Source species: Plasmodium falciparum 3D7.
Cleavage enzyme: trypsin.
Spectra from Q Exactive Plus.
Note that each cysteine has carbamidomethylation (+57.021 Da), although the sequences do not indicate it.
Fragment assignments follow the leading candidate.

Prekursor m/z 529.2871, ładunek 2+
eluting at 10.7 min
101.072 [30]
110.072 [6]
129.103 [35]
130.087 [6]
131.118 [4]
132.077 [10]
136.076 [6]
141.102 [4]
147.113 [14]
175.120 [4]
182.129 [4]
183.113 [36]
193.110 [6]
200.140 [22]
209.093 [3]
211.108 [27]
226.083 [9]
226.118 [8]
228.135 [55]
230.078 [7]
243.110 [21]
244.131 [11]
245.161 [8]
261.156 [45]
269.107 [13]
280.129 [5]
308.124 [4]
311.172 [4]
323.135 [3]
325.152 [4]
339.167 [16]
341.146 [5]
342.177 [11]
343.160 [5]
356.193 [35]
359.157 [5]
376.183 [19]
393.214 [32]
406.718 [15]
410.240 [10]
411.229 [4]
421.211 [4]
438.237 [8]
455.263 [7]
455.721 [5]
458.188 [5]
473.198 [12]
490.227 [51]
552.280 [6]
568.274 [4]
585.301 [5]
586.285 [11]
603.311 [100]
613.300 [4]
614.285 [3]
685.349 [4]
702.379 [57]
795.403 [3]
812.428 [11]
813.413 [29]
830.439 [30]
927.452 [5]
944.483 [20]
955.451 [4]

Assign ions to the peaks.
y1 (147.113) | y2 (261.156) | y3 (376.183) | y4 (490.227) | y5 (603.311) | y6 (702.379) | y7 (830.439) | y8 (944.483) | b2 (228.135) | b3 (356.193) | b4 (455.263) | y1-H2O (129.103) | y1-NH3 (130.087) | y2-NH3 (244.131) | y3-NH3 (359.157) | y4-NH3 (473.198) | y5-H2O (585.301) | y5-NH3 (586.285) | y6-NH3 (685.349) | y7-H2O (812.428) | y7-NH3 (813.413) | y7-H2O++ (406.718) | y8-NH3 (927.452) | b2-NH3 (211.108) | b3-NH3 (339.167) | b4-NH3 (438.237) | a2 (200.140) | ND internal (230.078) | NQ internal (243.110) | NQV internal (342.177) | LND internal (343.160) | imm Q (101.072)

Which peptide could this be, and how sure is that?
LNQVLNDNK
Est. probability: 0.99

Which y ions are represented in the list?
y1, y2, y3, y4, y5, y6, y7 and y8.

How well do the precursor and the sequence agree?
Calculated m/z 529.2855 implies an error of +3.1 ppm.